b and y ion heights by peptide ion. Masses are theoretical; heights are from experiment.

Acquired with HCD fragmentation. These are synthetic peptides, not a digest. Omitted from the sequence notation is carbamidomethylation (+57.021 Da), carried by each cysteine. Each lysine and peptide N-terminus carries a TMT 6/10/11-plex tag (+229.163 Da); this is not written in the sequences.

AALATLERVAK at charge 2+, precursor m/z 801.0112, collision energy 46
```text
301.207,91 b1
372.244,100 b2
376.276,47 y1
447.313,32 y2
485.328,65 b3
528.324,8 b8(2+)
546.381,19 y3
556.366,52 b4
613.377,13 b10(2+)
657.413,42 b5
702.482,17 y4
770.497,15 b6
831.525,4 y5
899.540,22 b7
1045.657,8 y7
1055.641,9 b8
1116.694,12 y8
1154.709,3 b9
1229.778,7 y9
1300.815,11 y10
```

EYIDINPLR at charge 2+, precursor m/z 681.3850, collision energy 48
```text
175.119,69 y1
288.203,3 y2
359.213,56 b1
385.256,22 y3
499.299,8 y4
522.276,49 b2
612.383,41 y5
635.360,16 b3
727.410,3 y6
750.387,100 b4
840.494,2 y7
863.471,9 b5
977.514,7 b6
1003.557,5 y8
```

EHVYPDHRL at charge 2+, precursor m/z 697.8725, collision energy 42
```text
288.203,6 y2
359.213,37 b1
425.262,100 y3
496.272,63 b2
595.340,38 b3
637.342,5 y5
758.403,18 b4
800.405,9 y6
970.483,20 b6
1036.532,4 y8
```

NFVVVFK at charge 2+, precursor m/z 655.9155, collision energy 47
```text
344.213,100 b1
376.276,32 y1
491.282,73 b2
523.344,29 y2
590.350,52 b3
622.413,14 y3
689.418,24 b4
721.481,8 y4
788.487,5 b5
820.549,2 y5
```

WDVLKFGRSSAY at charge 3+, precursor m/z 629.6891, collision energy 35
```text
182.081,4 y1
253.118,2 y2
416.250,2 b1
531.276,11 b2
550.847,8 b5(2+)
572.819,1 y8(2+)
624.381,5 b6(2+)
629.361,8 y9(2+)
630.345,100 b3
640.305,1 y6
652.892,2 b7(2+)
678.896,11 y10(2+)
736.409,3 y11(2+)
787.373,1 y7
```

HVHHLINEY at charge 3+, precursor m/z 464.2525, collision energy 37
```text
182.081,29 y1
302.182,6 b3(2+)
367.229,20 b1
370.711,88 b4(2+)
427.253,35 b5(2+)
466.298,33 b2
483.795,5 b6(2+)
540.817,11 b7(2+)
603.356,100 b3
605.338,3 b8(2+)
740.415,10 b4
853.499,2 b5
```

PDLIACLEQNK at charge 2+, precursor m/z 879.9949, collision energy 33
```text
376.276,25 y1
442.250,100 b2
490.319,18 y2
555.334,37 b3
618.377,18 y3
668.418,28 b4
739.455,14 b5
747.420,10 y4
860.504,6 y5
899.486,8 b6
1012.570,4 b7
1020.535,8 y6
1091.572,15 y7
1141.612,6 b8
1204.656,6 y8
1269.671,3 b9
1317.740,7 y9
1383.714,1 b10
```